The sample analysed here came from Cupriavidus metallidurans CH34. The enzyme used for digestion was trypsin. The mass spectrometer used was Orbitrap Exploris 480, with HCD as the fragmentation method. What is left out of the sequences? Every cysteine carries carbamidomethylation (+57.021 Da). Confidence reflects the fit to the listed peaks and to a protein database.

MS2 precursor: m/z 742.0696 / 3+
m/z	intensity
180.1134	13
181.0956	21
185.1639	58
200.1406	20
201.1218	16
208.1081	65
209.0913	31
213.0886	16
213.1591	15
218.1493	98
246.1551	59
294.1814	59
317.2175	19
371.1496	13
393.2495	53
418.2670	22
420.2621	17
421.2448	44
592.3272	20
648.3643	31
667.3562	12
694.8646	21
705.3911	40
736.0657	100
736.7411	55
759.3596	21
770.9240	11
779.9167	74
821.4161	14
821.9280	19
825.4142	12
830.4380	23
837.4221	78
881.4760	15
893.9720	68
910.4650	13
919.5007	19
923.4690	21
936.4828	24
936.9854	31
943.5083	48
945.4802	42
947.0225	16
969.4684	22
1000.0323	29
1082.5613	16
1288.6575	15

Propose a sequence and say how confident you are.
QPIVIDNRPGASGTIGTETVAK
ID confidence: 99%

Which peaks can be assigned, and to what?
y2	218.1493
y3	317.2175
y4	418.2670
y6	648.3643
y7	705.3911
y9	919.5007
y14	1288.6575
y16^2+	779.9167
y17^2+	837.4221
y18^2+	893.9720
y19^2+	943.5083
y20^2+	1000.0323
y2-H2O	200.1406
y2-NH3	201.1218
b2-H2O	208.1081
b2-NH3	209.0913
b4-H2O	420.2621
b4-NH3	421.2448
b14-H2O^2+	694.8646
b17-H2O^2+	830.4380
b19-H2O^2+	945.4802
prec-H2O^3+	736.0657
int IV-CO	185.1639
int IV	213.1591

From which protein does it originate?
Extra-cytoplasmic Solute Receptor (bug, Q1LK65), residues 73 to 94.

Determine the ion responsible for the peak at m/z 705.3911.
The annotation at m/z 705.3911 is y7, which stands for the last 7 residues (GTETVAK), charge 1+.

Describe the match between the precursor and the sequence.
The mass error is +0.5 ppm, as the calculated m/z is 742.0692.